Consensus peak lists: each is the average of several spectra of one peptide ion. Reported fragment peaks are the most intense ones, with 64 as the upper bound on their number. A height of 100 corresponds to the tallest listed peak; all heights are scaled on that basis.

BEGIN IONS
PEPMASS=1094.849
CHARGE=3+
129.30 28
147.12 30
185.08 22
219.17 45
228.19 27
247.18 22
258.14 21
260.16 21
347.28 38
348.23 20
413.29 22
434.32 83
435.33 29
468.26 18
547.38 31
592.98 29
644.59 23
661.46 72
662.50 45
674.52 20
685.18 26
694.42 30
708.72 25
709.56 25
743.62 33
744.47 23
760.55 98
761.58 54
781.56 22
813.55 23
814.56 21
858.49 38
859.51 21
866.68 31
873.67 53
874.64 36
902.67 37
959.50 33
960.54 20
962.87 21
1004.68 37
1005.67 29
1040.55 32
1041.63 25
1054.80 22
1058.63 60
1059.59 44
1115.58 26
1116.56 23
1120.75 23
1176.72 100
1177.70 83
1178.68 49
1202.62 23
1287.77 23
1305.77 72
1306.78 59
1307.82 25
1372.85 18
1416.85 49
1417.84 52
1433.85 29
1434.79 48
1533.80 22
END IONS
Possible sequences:
  FVTSDGHNTVGSTTEESVQEGDMIVN(+0.98)LSSIK (toss-up)
  FVTSDGHNTVGSTTEESVQ(+0.98)EGDMIVNLSSIK (long shot)
  FVTSDGHN(+0.98)TVGSTTEESVQEGDMIVNLSSIK (long shot)
Peak assignments for the leading candidate: {"y1-H2O+": 129.30, "y1+": 147.12, "a2+": 219.17, "b2+": 247.18, "y2+": 260.16, "y3+": 347.28, "y4+": 434.32, "y5+": 547.38, "y6+": 662.50, "y7+": 761.58, "b8+": 858.49, "b8+ isotope": 859.51, "b17-H2O++ or y16-H2O++": 866.68, "y8+": 874.64, "b9+": 959.50, "b9+ isotope": 960.54, "y9+": 1005.67, "b10+": 1058.63, "b10+ isotope": 1059.59, "b11+": 1115.58, "b11+ isotope": 1116.56, "y10+": 1120.75, "y11+": 1177.70, "y11+ isotope": 1178.68, "b12+": 1202.62, "y12+": 1306.78, "y12+ isotope": 1307.82, "y13-NH3+": 1417.84, "y13+": 1434.79, "b15+ or y14+": 1533.80}

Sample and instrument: The sample analysed here came from Zea mays. Fragmentation type: HCD. Fragments were measured at unit resolution, so match them within 0.5 m/z.